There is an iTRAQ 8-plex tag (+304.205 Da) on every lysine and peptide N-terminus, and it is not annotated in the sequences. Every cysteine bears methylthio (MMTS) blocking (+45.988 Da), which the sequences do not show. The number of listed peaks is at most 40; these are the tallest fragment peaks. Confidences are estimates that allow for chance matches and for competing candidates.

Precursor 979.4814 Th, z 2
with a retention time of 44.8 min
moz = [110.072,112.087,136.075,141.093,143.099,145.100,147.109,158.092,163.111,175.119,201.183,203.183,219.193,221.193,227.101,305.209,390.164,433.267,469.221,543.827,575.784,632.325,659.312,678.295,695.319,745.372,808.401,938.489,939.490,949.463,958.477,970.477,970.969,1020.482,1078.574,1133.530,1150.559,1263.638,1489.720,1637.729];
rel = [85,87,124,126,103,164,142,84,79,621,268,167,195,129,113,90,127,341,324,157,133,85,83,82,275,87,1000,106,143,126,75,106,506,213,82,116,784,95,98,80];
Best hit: QCLSRPDIPEYMR
P(correct): 99%
Lower-ranked matches: none in contention
Chemical formula: C76[13C]7H136N23[15N]O24S3 | Bonds covered: 6 of 12 | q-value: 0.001 | Observed mass: 1956.948 Da
Labelled peaks: 112.087 is Imm-R-NH3, 136.075 is Imm-Y, 158.092 is y1-NH3, 175.119 is y1, 227.101 is int(PE), 305.209 is whole tag, 390.164 is int(PEY), 433.267 is b1, 469.221 is y3, 575.784 is b7^2, 632.325 is b8^2, 678.295 is y5-NH3, 695.319 is y5, 745.372 is b10^2, 808.401 is y6, 938.489 is b5, 970.477 is precursor-H2O^2, 970.969 is precursor-NH3^2, 1020.482 is y8, 1133.530 is b7-NH3, 1150.559 is b7, 1263.638 is b8, 1489.720 is b10

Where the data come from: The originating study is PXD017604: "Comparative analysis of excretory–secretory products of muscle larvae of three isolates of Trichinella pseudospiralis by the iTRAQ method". Species: Trichinella pseudospiralis. The digestion used trypsin. Mass spectrometer: Q Exactive.